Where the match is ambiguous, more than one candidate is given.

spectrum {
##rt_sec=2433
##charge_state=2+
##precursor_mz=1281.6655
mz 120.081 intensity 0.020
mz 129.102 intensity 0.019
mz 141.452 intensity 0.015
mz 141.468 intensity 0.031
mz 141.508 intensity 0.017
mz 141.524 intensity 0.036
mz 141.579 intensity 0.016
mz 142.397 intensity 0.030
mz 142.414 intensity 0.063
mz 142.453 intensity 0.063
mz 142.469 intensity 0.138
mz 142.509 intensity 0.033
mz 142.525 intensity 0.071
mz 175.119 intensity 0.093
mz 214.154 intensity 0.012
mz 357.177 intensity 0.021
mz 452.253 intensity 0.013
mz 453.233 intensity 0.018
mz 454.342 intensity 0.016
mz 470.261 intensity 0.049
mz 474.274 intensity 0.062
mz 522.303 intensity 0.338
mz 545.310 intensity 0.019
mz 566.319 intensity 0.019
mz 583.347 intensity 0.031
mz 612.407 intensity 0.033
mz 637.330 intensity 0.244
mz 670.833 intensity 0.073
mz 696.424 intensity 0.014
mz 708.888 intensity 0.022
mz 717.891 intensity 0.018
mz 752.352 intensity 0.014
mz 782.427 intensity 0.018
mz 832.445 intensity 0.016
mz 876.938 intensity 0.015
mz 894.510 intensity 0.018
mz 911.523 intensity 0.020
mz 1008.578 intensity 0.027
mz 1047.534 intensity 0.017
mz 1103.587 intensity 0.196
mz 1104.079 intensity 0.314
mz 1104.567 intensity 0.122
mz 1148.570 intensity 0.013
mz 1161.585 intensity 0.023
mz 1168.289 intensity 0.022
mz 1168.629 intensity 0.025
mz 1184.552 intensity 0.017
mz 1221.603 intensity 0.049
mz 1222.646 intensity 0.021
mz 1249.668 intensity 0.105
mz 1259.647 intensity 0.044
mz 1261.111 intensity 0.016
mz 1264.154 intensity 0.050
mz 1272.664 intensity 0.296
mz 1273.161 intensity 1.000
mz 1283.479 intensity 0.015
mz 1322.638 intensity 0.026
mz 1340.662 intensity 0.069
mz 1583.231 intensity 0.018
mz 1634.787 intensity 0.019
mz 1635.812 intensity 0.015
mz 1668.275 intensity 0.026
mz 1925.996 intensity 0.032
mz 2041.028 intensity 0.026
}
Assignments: y1 = 175.119; y4 = 522.303; y5 = 637.330; y6 = 752.352; y10 = 1184.552; y11 = 1340.662; y11++ = 670.833; y15++ = 876.938; y19++ = 1103.587; b3 = 357.177; b4 = 470.261; b5 = 583.347; b6 = 696.424; b8 = 911.523; b9 = 1008.578; b17 = 1925.996; b18 = 2041.028; y11-H2O = 1322.638; y14-NH3 = 1634.787; b4-H2O = 452.253; b4-NH3 = 453.233; b5-NH3 = 566.319; a2 = 214.154; parent-H2O++ = 1272.664; parent-NH3++ = 1273.161; imm(F) = 120.081
First choice: QIDLIINTPVDRTSMIDDSFIR (confident, 99%)
Modifications: none
Molecular formula: C111H184N30O37S
Monoisotopic mass: 2561.3159 Da
Precursor error: +0.2 ppm
Bond coverage: 13 of 21
Stretches of unproven order: Q1-D3, V10-D11, T13-I16, S19-I21

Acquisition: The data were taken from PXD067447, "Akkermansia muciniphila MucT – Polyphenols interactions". The sample was prepared from Akkermansia muciniphila ATCC BAA-835. Sample conditions: strain: MucT (ATCC BAA-835); material: cells; medium: basal medium; treatment: vehicle control; time: 21 h. The enzyme used for digestion was trypsin. Acquisition details: instrument Orbitrap Exploris 480, fragmentation HCD.